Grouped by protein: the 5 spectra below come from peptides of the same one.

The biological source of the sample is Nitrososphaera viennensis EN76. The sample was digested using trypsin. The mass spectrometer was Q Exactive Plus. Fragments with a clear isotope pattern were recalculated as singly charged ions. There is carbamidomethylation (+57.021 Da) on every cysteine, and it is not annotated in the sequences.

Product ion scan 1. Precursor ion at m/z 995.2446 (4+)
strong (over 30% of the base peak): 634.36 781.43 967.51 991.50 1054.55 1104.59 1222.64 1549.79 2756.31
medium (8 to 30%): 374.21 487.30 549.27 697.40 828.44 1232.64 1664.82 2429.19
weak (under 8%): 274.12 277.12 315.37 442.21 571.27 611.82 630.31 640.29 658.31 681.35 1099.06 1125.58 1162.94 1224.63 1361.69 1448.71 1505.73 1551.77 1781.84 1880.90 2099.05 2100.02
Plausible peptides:
1. LANRIEMYLQESGFEVAFSKDPTEPASWFFIQAR [0.99]
Interpreted peaks: 1222.64 is y(10), 781.43 is y(6), 1104.59 is b(9), 634.36 is y(5), 2756.31 is b(24), 1549.79 is y(13), 967.51 is y(7), 1054.55 is y(8), 991.50 is b(8), 828.44 is b(7), 2429.19 is b(21), 487.30 is y(4), 1232.64 is b(10), 374.21 is y(3), 697.40 is b(6), 1664.82 is y(14), 1361.69 is b(11), 1505.73 is b(13), 611.82 is y(10) 2+, 1448.71 is b(12), 2099.05 is b(18), 1125.58 is y(9), 1099.06 is y(19) 2+, 274.12 is int(SW), 277.12 is int(FE), 1781.84 is b(15), 681.35 is b(11) 2+, 1880.90 is b(16), 442.21 is int(PASW)

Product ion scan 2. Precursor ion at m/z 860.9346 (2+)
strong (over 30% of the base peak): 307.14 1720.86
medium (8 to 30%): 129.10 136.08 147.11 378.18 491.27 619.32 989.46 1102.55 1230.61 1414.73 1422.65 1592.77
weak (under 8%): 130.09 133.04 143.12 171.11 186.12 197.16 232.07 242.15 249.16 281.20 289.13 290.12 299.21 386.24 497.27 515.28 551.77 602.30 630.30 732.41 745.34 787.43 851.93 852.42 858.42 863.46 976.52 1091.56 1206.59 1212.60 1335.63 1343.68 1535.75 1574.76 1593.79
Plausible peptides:
1. KGLSEDDLMIQLACK [0.99]
Interpreted peaks: 1720.86 is prec, 307.14 is y(2), 129.10 is y(1)-H2O, 989.46 is b(9), 378.18 is y(3), 1102.55 is b(10), 491.27 is y(4), 1414.73 is b(13), 1230.61 is b(11), 619.32 is y(5), 1422.65 is y(12), 1592.77 is y(14), 147.11 is y(1), 858.42 is b(8), 1343.68 is b(12), 732.41 is y(6), 630.30 is b(6), 976.52 is y(8), 133.04 is imm(C(cam)), 299.21 is b(3), 602.30 is y(5)-NH3, 242.15 is int(IQ), 1206.59 is y(10), 1091.56 is y(9), 745.34 is b(7), 289.13 is y(2)-H2O, 1335.63 is y(11), 851.93 is prec-H2O 2+, 863.46 is y(7), 130.09 is y(1)-NH3, 515.28 is b(5), 852.42 is prec-NH3 2+, 171.11 is int(GL), 186.12 is b(2), 281.20 is b(3)-H2O, 232.07 is int(AC), 1535.75 is y(13), 1212.60 is b(11)-H2O, 1574.76 is b(14), 386.24 is b(4), 290.12 is y(2)-NH3, 497.27 is b(5)-H2O, 143.12 is int(GL-CO)

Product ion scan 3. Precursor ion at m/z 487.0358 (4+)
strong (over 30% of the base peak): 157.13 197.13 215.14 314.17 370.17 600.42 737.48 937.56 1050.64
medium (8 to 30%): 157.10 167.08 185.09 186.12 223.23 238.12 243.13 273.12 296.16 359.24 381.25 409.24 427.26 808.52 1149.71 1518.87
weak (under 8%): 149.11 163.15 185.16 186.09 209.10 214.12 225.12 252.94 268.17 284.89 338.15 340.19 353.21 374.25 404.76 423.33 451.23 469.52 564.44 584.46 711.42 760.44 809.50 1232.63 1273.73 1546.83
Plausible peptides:
1. EIAIPSANVIEAHIIARK [0.99]
Interpreted peaks: 1050.64 is y(9), 314.17 is b(3), 215.14 is a(2), 937.56 is y(8), 737.48 is y(6), 600.42 is y(5), 370.17 is int(PSAN), 186.12 is int(NV-CO), 243.13 is b(2), 427.26 is b(4), 1149.71 is y(10), 808.52 is y(7), 296.16 is b(3)-H2O, 1518.87 is y(14), 409.24 is b(4)-H2O, 185.09 is int(PS), 157.10 is int(PS-CO), 167.08 is int(PS-H2O), 273.12 is int(SAN), 404.76 is y(7) 2+, 451.23 is int(IEAH), 711.42 is y(13) 2+, 214.12 is int(NV), 186.09 is int(AN), 225.12 is b(2)-H2O, 374.25 is y(3), 338.15 is int(EAH), 209.10 is int(AH)

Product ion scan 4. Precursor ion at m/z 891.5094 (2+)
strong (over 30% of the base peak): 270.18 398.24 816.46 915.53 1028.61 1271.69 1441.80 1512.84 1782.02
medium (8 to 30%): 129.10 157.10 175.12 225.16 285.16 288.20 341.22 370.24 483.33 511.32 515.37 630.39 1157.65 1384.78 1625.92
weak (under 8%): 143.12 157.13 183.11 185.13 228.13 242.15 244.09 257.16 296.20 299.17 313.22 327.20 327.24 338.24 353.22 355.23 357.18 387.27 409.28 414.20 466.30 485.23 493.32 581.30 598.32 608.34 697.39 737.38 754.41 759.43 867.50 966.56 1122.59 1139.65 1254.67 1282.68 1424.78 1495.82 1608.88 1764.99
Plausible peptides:
1. GVLAGINELVGEDKVLR [0.99]
Interpreted peaks: 1271.69 is y(11), 1441.80 is y(13), 816.46 is y(7), 915.53 is y(8), 270.18 is b(3), 1512.84 is y(14), 1782.02 is prec, 1028.61 is y(9), 398.24 is b(5), 1157.65 is y(10), 515.37 is y(4), 1625.92 is y(15), 1384.78 is y(12), 483.33 is a(6), 370.24 is y(3)-NH3, 157.10 is b(2), 285.16 is int(GIN), 175.12 is y(1), 129.10 is a(2), 630.39 is y(5), 288.20 is y(2), 341.22 is b(4), 511.32 is b(6), 1254.67 is y(11)-NH3, 242.15 is int(LAG), 387.27 is y(3), 737.38 is b(8)-NH3, 1424.78 is y(13)-NH3, 759.43 is y(6), 185.13 is int(LA), 244.09 is int(NE), 357.18 is int(INE), 754.41 is b(8), 313.22 is a(4), 493.32 is b(6)-H2O, 1139.65 is y(10)-H2O, 228.13 is int(IN), 1495.82 is y(14)-NH3, 1608.88 is y(15)-NH3, 355.23 is int(LAGI), 867.50 is b(9), 966.56 is b(10), 414.20 is int(GINE), 157.13 is int(LA-CO), 608.34 is b(7)-NH3

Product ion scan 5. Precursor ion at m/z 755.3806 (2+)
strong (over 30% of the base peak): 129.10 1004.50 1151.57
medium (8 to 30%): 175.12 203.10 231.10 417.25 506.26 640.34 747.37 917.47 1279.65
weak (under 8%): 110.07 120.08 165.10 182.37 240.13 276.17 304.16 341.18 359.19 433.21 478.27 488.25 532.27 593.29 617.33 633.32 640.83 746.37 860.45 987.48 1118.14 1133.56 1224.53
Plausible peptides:
1. TEKFSGLNTDLER [0.99]
Interpreted peaks: 1004.50 is y(9), 1151.57 is y(10), 917.47 is y(8), 506.26 is b(4), 640.34 is y(11) 2+, 203.10 is a(2), 417.25 is y(3), 1279.65 is y(11), 747.37 is y(6), 231.10 is b(2), 175.12 is y(1), 120.08 is imm(F), 359.19 is b(3), 488.25 is b(4)-H2O, 860.45 is y(7), 532.27 is y(4), 593.29 is b(5), 633.32 is y(5), 341.18 is b(3)-H2O, 478.27 is a(4), 746.37 is prec-H2O 2+, 276.17 is int(KF), 304.16 is y(2), 1133.56 is y(10)-H2O, 987.48 is y(9)-NH3

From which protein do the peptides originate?
Zinc-ribbon domain-containing protein (NVIE_018880, A0A060HRI8).

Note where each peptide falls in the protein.
TEKFSGLNTDLER (4-16), LANRIEMYLQESGFEVAFSKDPTEPASWFFIQAR (17-50), EIAIPSANVIEAHIIARK (201-218), KGLSEDDLMIQLACK (219-233), GVLAGINELVGEDKVLR (253-269).

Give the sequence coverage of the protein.
97/305 residues (32%).